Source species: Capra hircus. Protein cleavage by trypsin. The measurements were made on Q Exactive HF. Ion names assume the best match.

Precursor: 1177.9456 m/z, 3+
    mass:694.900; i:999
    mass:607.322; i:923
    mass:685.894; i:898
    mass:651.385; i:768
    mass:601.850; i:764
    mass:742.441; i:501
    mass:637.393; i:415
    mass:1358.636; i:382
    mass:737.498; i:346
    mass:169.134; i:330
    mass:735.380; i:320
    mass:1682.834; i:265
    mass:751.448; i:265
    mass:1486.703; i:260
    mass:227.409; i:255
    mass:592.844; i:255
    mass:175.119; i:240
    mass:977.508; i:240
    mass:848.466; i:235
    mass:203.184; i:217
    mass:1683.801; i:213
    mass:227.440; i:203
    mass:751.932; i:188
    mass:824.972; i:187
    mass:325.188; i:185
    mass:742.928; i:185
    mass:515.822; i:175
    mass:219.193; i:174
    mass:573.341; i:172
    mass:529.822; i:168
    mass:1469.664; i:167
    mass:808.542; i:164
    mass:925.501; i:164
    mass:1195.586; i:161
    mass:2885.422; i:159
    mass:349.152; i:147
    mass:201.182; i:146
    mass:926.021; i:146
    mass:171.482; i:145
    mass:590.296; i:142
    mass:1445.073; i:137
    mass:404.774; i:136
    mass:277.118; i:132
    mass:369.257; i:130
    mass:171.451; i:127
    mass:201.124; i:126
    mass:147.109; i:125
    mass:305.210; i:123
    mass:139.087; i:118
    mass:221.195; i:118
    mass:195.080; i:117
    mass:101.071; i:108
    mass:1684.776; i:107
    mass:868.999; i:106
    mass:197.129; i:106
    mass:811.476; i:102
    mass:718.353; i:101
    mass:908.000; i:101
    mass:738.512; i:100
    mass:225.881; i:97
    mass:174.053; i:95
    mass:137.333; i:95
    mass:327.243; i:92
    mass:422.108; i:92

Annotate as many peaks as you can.
175.12 = y1; 607.32 = y5; 735.38 = y6; 848.47 = y7; 977.51 = y8; 1195.59 = y9; 1358.64 = y10; 1486.70 = y11; 1682.83 = y13; 369.26 = b1^2; 808.54 = b2; 404.77 = b2^2; 529.82 = b4^2; 573.34 = b5^2; 601.85 = b6^2; 651.39 = b7^2; 694.90 = b8^2; 751.45 = b9^2; 824.97 = b10^2; 925.50 = b12^2; 590.30 = y5-NH3; 718.35 = y6-NH3; 1469.66 = y11-NH3; 592.84 = b6-H2O^2; 685.89 = b8-H2O^2; 742.44 = b9-H2O^2; 742.93 = b9-NH3^2; 169.13 = int(PV-CO); 197.13 = int(PV); 201.12 = int(SL); 325.19 = int(PVQ); 349.15 = int(FSN); 101.07 = Q immonium; 305.21 = whole tag

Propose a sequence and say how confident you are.
[iTRAQ8plex]-K[iTRAQ8plex]ASYSGVSLFSNPVQYW[Dioxidation]EIQPSTFR (confidence 90%)

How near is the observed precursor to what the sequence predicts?
We calculate m/z 1177.9505, so the error is -4.1 ppm.